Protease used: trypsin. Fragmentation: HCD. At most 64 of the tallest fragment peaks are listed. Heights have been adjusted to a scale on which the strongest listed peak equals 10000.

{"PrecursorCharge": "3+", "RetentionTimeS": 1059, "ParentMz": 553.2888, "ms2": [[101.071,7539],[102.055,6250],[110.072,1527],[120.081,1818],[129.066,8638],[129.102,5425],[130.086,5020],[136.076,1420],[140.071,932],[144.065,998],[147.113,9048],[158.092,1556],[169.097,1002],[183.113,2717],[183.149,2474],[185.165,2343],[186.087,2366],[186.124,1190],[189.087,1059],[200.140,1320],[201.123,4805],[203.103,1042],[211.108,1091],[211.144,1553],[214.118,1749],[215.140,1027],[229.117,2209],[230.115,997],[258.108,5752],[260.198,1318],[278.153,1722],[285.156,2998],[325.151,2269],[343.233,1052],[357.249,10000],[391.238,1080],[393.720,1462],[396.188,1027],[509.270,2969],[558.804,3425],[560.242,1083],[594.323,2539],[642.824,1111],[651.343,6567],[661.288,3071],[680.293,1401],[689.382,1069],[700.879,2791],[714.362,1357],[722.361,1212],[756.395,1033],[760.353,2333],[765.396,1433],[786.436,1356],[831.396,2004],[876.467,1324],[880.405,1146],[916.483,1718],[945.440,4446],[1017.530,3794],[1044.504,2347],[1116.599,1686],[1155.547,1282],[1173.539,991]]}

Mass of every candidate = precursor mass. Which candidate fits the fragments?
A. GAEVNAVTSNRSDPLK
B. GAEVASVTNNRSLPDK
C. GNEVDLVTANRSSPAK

Option A.

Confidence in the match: 0.99
Assigned peaks:
a2: 101.071
immonium E: 102.055
b2: 129.066
y1-H2O: 129.102
y1-NH3: 130.086
y1: 147.113
internal-NA-CO: 158.092
internal-VT-H2O: 183.113
internal-PL-CO: 183.149
internal-NA: 186.087
internal-VN-CO: 186.124
internal-TS: 189.087
internal-VT: 201.123
internal-EV-H2O: 211.108
internal-PL: 211.144
internal-VN: 214.118
internal-EV: 229.117
a3: 230.115
b3: 258.108
y2: 260.198
internal-VNA: 285.156
y3: 357.249
y9++: 509.270
y10++: 558.804
y11++: 594.323
y12-NH3++: 642.824
y12++: 651.343
y13++: 700.879
y14-H2O++: 756.395
y14++: 765.396
y8: 916.483
y9: 1017.530
y10: 1116.599